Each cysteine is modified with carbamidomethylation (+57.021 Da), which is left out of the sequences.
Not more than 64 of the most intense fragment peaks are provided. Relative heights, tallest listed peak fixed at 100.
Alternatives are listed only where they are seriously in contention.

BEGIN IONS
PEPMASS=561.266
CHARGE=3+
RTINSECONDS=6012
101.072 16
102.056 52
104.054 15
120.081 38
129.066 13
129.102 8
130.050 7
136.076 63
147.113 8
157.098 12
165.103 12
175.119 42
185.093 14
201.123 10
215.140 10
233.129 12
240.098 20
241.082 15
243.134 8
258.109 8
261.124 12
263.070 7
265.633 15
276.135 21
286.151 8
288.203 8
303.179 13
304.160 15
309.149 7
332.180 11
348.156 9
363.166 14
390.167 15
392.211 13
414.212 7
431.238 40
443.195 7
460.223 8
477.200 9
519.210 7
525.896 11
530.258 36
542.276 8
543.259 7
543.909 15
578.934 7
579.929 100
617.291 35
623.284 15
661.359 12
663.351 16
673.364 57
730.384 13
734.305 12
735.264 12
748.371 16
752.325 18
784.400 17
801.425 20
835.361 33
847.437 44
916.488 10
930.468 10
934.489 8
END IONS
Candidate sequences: {"FQSPYEEQLEQQR": "99%"}
Elemental formula: C73H108N20O26
Monoisotopic mass: 1680.7744 Da
Matched intensity: 57%
Bond coverage: 10 of 12
Order taken from the database: F1-Q2, L9-E10
Matched peaks: 175.119: y1, 303.179: y2, 431.238: y3, 673.364: y5, 801.425: y6, 930.468: y7, 530.258: y8²⁺, 276.135: b2, 363.166: b3, 460.223: b4, 623.284: b5, 752.325: b6, 286.151: y2-NH3, 414.212: y3-NH3, 543.259: y4-NH3, 784.400: y6-NH3, 392.211: y6-H2O²⁺, 443.195: b4-NH3, 157.098: internal SP-CO, 185.093: internal SP, 215.140: internal LE-CO, 233.129: internal PY-CO, 240.098: internal EQ-H2O, 243.134: internal LE, 258.109: internal EQ, 261.124: internal PY, 348.156: internal SPY, 390.167: internal PYE, 477.200: internal SPYE, 519.210: internal PYEE, 101.072: imm. Q, 102.056: imm. E, 120.081: imm. F, 136.076: imm. Y

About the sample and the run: Organism: Homo sapiens. The sample: material: colorectal tissue, microdissected cells (FFPE); clinical group: adenoma. Protease used: trypsin. The method of fragmentation was HCD.